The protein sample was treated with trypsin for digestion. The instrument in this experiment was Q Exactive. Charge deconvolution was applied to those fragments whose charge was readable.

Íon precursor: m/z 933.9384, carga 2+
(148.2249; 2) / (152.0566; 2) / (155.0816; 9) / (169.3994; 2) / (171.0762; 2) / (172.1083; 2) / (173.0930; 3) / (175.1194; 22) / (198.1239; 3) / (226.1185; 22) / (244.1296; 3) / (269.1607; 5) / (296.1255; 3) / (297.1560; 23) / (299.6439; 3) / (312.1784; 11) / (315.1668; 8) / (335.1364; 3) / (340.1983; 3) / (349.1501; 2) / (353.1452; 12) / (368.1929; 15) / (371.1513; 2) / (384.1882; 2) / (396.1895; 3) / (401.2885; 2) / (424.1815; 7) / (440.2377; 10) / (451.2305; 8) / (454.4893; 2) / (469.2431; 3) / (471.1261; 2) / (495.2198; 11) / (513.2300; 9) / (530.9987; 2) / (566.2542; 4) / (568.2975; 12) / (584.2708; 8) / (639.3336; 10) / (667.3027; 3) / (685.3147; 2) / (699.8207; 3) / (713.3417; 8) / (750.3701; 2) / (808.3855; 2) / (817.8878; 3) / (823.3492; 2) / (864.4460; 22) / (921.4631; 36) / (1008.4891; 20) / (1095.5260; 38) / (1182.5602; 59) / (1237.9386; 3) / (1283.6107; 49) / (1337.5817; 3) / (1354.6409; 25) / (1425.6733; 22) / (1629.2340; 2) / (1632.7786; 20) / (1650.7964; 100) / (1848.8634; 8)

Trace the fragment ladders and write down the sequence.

The precursor ion (m/z 933.9384, charge 2+) has a neutral mass of 1865.862 Da.

y series | from C-terminus | start H2O + H+ (19.018):
y1 175.1194: +156.1016 = R
y2 312.1784: +137.0590 = H
y3 440.2377: +128.0593 = Q
y4 568.2975: +128.0598 = Q
y5 639.3336: +71.0361 = A
y7 864.4460: +225.1124 = a gap that may be P + Q (this step gives no order)
y8 921.4631: +57.0171 = G
y9 1008.4891: +87.0260 = S
y10 1095.5260: +87.0369 = S
y11 1182.5602: +87.0342 = S
y12 1283.6107: +101.0505 = T
y13 1354.6409: +71.0302 = A
y14 1425.6733: +71.0324 = A
y(n) 1650.7964: +225.1231 = a gap that may be P + Q (this step gives no order)
From the last y ion up to MH+: 216.07 = a gap that may be D + T, or E + S (this step gives no order)

b ladder, starting at 1.007 for a proton, read from the N-terminus:
b(n) 371.1513: +370.1440 = a stretch that the mass alone does not identify
b(n) 513.2300: +142.0787 = possibly A + A
b(n) 584.2708: +71.0408 = A
b(n) 685.3147: +101.0439 = T

Joining the ladders at b 371.1513 and y 1650.7964: 154.07 = a gap that may be G + P (this step gives no order)
Joining the ladders at b 371.1513 and y 1425.6733: 71.05 = A

Reading, N- to C-terminus: <gap 216.07><gap 154.07>AAATSSSG<gap 225.1124>AQQHR (unresolved stretches are given as masses).

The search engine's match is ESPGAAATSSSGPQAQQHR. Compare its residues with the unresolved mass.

216.07 = ES (calculated 216.075)
154.07 = PG (calculated 154.074)
225.1124 = PQ (calculated 225.111)
The whole peptide comes to 1865.862 Da, against 1865.862 measured.

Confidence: secure
Matched peaks: 1650.7964 [y17]; 1182.5602 [y11]; 1283.6107 [y12]; 1095.5260 [y10]; 921.4631 [y8]; 1354.6409 [y13]; 297.1560 [int PQA]; 864.4460 [y7]; 175.1194 [y1]; 226.1185 [int PQ]; 1425.6733 [y14]; 1008.4891 [y9]; 1632.7786 [y17-18]; 368.1929 [int PGAAA]; 353.1452 [b4-18]; 568.2975 [y4]; 495.2198 [b6-18]; 312.1784 [y2]; 639.3336 [y5]; 440.2377 [y3]; 155.0816 [int PG]; 513.2300 [b6]; 315.1668 [int AAAT]; 584.2708 [b7]; 713.3417 [y14(2+)]; 424.1815 [b5-18]; 566.2542 [b7-18]; 244.1296 [int AAT]; 198.1239 [int PQ-28]; 173.0930 [int AT]; 296.1255 [b3-18]; 667.3027 [b8-18]; 469.2431 [int PGAAAT]; 685.3147 [b8]; 371.1513 [b4]; 750.3701 [y6-17]